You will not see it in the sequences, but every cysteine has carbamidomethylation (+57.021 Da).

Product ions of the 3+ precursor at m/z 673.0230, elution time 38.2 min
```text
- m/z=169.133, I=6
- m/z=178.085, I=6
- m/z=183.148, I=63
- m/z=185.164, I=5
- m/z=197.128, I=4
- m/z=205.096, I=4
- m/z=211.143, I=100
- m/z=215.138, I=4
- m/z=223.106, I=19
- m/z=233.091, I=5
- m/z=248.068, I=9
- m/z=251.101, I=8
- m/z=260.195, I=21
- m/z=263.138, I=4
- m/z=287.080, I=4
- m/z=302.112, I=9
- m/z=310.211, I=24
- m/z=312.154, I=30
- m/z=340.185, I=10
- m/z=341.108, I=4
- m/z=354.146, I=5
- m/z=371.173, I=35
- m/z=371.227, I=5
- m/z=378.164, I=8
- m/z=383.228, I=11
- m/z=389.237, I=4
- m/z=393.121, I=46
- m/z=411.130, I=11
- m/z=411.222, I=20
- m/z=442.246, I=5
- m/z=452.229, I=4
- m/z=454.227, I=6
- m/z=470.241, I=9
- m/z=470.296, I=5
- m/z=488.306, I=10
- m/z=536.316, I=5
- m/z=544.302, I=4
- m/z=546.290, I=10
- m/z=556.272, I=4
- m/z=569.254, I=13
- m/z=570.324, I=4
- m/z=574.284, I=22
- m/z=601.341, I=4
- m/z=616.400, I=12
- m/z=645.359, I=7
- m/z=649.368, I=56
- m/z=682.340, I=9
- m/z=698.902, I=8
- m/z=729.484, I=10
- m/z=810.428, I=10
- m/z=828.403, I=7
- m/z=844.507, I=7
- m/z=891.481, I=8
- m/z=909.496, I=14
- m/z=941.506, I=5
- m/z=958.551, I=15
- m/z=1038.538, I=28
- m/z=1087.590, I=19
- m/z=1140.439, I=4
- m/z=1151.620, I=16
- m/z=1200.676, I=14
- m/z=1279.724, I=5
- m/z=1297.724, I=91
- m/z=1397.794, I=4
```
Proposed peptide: YSCPLVPLENDLKVEIK [0.99]
Monoisotopic mass: 2016.0602 Da | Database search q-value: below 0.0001 | Organism: Flavobacterium johnsoniae | Precursor neutral mass: 2016.047 Da | Residues the ladder does not order: Y1-S2, P4-L5, I16-K17
Ions assigned: 260.20: y2 +IK | 389.24: y3 +E | 488.31: y4 +V | 616.40: y5 +K | 729.48: y6 +L | 844.51: y7 +D | 958.55: y8 +N | 1087.59: y9 +E | 544.30: y9²⁺ | 1200.68: y10 +L | 1297.72: y11 +P | 649.37: y11²⁺ | 698.90: y12²⁺ +V | 536.32: y14³⁺ +PL | 251.10: b2 +YS | 411.13: b3 +C | 371.23: y3-H2O | 470.30: y4-H2O | 1279.72: y11-H2O | 233.09: b2-H2O | 393.12: b3-H2O | 223.11: a2 | 310.21: internal PLV | 340.19: internal PLE | 371.17: internal CPL | 454.23: internal PLEN | 470.24: internal CPLV | 569.25: internal PLEND | 682.34: internal PLENDL

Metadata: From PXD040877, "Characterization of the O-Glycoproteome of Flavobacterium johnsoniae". The sample derives from Flavobacterium johnsoniae UW101. Sample details: strain: UW101; material: soluble fraction; extract: SDS-PAGE gel bands, trypsin digest. Proteolysis: trypsin. Spectrometer: Orbitrap Fusion Lumos.